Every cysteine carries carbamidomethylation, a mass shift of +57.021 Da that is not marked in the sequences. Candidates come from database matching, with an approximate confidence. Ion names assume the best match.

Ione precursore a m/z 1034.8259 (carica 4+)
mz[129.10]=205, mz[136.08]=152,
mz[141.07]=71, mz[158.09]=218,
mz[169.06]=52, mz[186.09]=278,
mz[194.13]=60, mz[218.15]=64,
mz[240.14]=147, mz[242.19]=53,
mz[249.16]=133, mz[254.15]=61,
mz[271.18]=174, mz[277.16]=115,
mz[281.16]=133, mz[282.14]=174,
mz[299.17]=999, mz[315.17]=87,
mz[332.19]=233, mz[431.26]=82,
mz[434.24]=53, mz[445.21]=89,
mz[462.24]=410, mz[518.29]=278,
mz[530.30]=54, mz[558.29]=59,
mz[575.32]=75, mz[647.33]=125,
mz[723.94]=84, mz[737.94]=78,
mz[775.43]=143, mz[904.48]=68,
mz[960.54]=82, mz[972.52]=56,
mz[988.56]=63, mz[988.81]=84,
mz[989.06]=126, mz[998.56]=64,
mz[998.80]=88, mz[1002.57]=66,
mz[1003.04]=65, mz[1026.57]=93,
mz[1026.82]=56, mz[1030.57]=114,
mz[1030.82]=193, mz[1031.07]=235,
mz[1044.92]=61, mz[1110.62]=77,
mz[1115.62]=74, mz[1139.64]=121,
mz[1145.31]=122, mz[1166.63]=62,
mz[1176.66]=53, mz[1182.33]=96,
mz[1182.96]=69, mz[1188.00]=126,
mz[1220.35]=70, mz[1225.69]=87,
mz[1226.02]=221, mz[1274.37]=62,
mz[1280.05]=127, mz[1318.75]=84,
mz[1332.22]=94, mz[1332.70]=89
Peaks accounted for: 129.10: y1-H2O, 136.08: imm(Y), 158.09: a2, 169.06: b2-NH3, 186.09: b2, 218.15: y2, 242.19: internal IK, 249.16: internal LY-CO, 271.18: a3, 277.16: internal LY, 281.16: b3-H2O, 282.14: b3-NH3, 299.17: b3, 315.17: y3-NH3, 332.19: y3, 431.26: y4, 434.24: a4, 445.21: b4-NH3, 462.24: b4, 518.29: y5, 558.29: b5-NH3, 575.32: b5, 647.33: y6, 737.94: b13(2+), 775.43: y7, 904.48: y8, 988.56: b9-NH3, 1030.57: p-NH3(4+), 1030.82: p-NH3(4+) isotope, 1031.07: p-NH3(4+) 2nd isotope, 1145.31: y29(3+), 1188.00: y30(3+), 1225.69: y31(3+), 1226.02: y31(3+) isotope, 1280.05: y32(3+)
Likeliest peptide: NALYIKSSKISRLPAYLTIQMVRFFYKEKESVNAK
P(correct): 90%
Not ruled out: none close
Modified residues: none; Chemical formula: C191H307N49O51S; Calculated monoisotopic mass: 4135.2656 Da; Intensity explained: 72%; Cleavages seen: 13 of 34; Species: Homo sapiens; Order taken from the database: N1-A2, S7-L13, P14-K27, A34-K35

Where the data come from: Source organism: Homo sapiens. The digestion used trypsin. Note that fragmentation was by HCD.